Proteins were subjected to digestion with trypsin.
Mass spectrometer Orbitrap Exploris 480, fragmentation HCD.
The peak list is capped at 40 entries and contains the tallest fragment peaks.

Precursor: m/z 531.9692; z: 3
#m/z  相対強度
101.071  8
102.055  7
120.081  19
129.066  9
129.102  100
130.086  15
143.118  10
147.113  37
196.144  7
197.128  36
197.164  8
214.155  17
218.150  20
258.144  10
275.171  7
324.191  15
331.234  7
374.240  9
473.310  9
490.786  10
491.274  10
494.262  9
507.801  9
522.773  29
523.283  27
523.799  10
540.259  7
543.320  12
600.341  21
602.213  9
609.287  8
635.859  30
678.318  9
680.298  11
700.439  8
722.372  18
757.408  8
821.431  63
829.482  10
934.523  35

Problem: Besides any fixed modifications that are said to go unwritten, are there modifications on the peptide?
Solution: Yes, it is modified: cyclisation to pyroglutamate on the N-terminus.

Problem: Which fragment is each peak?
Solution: {"147.113": "y1 +K", "275.171": "y2 +Q", "374.240": "y3 +V", "473.310": "y4 +V", "700.439": "y7 +GAV", "829.482": "y8 +E", "507.801": "y10++ +GK", "543.320": "y11++ +A", "600.341": "y12++ +N", "635.859": "y13++ +A", "324.191": "b3 +[Gln->pyro-Glu]-QIV", "129.102": "y1-H2O", "130.086": "y1-NH3", "258.144": "y2-NH3", "197.128": "a2", "101.071": "imm. Q", "102.055": "imm. E"}

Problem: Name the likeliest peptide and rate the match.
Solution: [Gln->pyro-Glu]-QIVANAGKEGAVVVQK
Conf.: 99%
Probable co-eluting peptide: KLVLDFAEK, 2+, precursor 531.81. Ions: y4 494.262, y5 609.287, y6 722.372, y8 934.523